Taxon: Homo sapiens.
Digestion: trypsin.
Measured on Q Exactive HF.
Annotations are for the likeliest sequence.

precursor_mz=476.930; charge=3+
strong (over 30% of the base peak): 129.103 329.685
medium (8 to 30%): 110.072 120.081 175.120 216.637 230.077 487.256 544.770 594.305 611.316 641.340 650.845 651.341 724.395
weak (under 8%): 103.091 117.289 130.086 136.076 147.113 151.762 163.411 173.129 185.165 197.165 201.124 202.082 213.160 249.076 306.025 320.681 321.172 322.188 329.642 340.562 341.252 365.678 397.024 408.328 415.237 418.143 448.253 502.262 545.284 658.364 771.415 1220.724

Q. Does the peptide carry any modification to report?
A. No, none.

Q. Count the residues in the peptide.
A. Residues: 12.

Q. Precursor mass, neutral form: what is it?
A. It comes to 1427.768 Da, via (m/z − 1.00728) × 3.

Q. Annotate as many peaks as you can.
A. 175.120 y1 +R; 216.637 y3^2 +TR; 658.364 y5 +PE; 329.685 y5^2; 487.256 y8^2 +SLD; 544.770 y9^2 +D; 594.305 y10^2 +V; 650.845 y11^2 +L; 341.252 b3 +KLV; 415.237 y3-NH3; 641.340 y5-NH3; 320.681 y5-H2O^2; 321.172 y5-NH3^2; 173.129 SL-CO internal; 185.165 LV-CO internal; 201.124 SL internal; 213.160 LV internal; 651.341 y11^2 M+1

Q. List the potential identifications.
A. KLVDSLDPETRR
ID confidence: almost certain, 99%

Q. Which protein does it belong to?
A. Mitochondrial intermediate peptidase (MIPEP, Q99797), residues 170 to 181.

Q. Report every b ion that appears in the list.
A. b3.